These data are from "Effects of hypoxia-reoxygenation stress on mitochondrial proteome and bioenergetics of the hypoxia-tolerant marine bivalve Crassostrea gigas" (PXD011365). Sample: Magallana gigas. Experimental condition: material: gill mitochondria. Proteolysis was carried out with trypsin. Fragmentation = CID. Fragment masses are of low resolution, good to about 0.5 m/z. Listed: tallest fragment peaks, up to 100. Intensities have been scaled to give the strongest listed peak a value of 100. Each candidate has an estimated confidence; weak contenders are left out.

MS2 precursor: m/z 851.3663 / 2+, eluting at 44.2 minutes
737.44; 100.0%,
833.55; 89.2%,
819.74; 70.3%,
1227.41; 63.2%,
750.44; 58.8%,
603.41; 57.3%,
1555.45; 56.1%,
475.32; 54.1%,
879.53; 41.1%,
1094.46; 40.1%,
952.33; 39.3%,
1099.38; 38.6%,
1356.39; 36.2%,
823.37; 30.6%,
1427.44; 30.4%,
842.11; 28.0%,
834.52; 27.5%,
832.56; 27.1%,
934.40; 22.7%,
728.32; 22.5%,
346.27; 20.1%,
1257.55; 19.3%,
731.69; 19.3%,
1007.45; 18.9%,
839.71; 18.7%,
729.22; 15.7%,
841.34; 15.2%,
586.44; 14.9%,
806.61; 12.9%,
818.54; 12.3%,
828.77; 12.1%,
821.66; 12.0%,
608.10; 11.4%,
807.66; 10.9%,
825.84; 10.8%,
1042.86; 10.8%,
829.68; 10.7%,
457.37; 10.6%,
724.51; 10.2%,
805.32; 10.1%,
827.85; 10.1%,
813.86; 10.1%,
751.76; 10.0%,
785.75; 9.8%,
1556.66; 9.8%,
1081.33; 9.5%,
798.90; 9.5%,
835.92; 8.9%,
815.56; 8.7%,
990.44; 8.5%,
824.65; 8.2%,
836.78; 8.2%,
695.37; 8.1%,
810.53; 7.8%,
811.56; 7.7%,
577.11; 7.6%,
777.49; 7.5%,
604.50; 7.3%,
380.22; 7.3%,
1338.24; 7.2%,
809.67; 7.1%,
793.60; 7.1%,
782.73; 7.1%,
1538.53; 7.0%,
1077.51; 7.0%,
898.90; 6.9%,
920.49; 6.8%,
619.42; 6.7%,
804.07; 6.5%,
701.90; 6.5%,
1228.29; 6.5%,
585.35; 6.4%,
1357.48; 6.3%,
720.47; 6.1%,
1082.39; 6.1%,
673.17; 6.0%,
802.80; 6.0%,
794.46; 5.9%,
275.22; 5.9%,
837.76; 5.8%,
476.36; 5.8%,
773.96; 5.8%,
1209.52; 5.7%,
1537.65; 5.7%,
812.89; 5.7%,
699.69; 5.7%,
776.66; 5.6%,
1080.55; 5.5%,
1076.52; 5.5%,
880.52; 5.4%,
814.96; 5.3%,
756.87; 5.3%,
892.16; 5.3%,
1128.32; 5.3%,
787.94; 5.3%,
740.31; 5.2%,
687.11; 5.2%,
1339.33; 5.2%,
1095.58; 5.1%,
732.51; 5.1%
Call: DISEM(+31.99)SQEFQEAQK
Assignment confidence: 90%
PTMs: dioxidation on M5
Molecular formula: C69H108N18O30S
Theoretical neutral mass: 1700.7199 Da
Error: -1.1 ppm
Bonds covered: 11 of 13
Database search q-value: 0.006
Protein: NAD(P) transhydrogenase, mitochondrial (CGI_10012611, K1QU53)
Protein positions: 481-494
Organism: Magallana gigas
Measured neutral mass: 1700.718 Da
Fragment annotation: 275.22 -> y2; 346.27 -> y3; 475.32 -> y4; 476.36 -> y4 iso1; 585.35 -> y5-H2O; 603.41 -> y5; 604.50 -> y5 iso1; 608.10 -> b5; 695.37 -> b6; 737.44 -> y12^2; 750.44 -> y6; 805.32 -> b7-H2O; 823.37 -> b7; 879.53 -> y7; 880.52 -> y7 iso1; 934.40 -> b8-H2O; 952.33 -> b8; 990.44 -> y8-NH3; 1007.45 -> y8; 1076.52 -> y9-H2O; 1077.51 -> y9-NH3; 1081.33 -> b9-H2O; 1094.46 -> y9; 1095.58 -> y9 iso1; 1099.38 -> b9; 1209.52 -> b10-H2O; 1227.41 -> b10; 1228.29 -> b10 iso1; 1257.55 -> y10; 1356.39 -> b11; 1357.48 -> b11 iso1; 1427.44 -> b12; 1537.65 -> b13-H2O; 1538.53 -> b13-NH3; 1555.45 -> b13